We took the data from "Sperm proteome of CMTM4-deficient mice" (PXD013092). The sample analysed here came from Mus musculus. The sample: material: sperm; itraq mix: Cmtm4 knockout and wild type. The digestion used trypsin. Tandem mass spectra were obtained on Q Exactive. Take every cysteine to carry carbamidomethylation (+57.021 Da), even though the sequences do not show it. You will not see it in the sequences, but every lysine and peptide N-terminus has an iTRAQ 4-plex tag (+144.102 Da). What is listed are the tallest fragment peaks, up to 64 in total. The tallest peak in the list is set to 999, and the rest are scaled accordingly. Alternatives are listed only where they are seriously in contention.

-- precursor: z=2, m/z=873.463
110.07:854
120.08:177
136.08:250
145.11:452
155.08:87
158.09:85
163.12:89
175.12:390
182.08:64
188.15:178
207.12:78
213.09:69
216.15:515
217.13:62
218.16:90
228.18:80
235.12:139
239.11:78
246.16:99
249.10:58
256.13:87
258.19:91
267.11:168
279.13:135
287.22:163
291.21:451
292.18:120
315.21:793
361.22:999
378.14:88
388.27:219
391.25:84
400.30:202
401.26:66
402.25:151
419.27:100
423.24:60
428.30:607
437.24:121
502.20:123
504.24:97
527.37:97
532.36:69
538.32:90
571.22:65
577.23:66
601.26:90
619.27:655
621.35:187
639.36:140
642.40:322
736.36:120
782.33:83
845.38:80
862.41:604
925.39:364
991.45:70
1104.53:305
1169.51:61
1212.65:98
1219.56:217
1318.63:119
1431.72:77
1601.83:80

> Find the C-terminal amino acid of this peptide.
R = arginine.

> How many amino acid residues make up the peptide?
15 residues long.

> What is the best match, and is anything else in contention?
AVLVDLEPGTMDSVR
Confidence: 99%

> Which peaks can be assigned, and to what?
mz,ion
361.22,y3
315.21,b2
428.30,b3
862.41,y8
216.15,b1
145.11,cleaved tag
175.12,y1
642.40,b5
1104.53,y10
1219.56,y11
400.30,a3
188.15,a1
287.22,a2
502.20,int PGTMD
1318.63,y12
527.37,b4
155.08,int PG
256.13,int PGT
158.09,y1-NH3
845.38,y8-NH3
1431.72,y13
991.45,y9